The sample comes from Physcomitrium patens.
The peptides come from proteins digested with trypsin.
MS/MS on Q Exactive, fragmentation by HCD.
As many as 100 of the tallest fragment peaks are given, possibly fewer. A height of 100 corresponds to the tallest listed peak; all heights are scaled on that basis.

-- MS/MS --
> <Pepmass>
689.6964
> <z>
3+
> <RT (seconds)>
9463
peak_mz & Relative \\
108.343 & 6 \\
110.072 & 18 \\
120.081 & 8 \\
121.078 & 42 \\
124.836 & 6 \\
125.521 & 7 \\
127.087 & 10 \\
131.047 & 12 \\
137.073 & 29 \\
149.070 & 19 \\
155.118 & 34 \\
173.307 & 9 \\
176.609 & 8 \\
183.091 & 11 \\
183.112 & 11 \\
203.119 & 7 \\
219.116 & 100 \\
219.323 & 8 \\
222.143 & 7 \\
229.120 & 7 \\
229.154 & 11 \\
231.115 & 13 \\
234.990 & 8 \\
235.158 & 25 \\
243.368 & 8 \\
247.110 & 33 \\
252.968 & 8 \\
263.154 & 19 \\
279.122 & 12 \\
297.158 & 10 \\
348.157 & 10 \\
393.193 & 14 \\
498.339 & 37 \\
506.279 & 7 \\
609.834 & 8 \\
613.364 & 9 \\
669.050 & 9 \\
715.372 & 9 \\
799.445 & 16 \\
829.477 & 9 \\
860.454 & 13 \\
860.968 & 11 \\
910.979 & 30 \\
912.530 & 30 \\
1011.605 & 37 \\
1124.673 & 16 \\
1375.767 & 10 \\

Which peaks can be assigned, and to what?
110.072 immonium H | 183.112 b2-CH4SO | 219.116 a2 | 229.154 y2 | 247.110 b2 | 348.157 b3 | 498.339 y4 | 613.364 y5 | 799.445 y6 | 860.454 y15^2 | 910.979 y16^2 | 912.530 y7 | 1011.605 y8 | 1124.673 y9 | 1375.767 y11

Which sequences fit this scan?
M[Oxidation]VTGGTENHLVLWDLRPL [99%]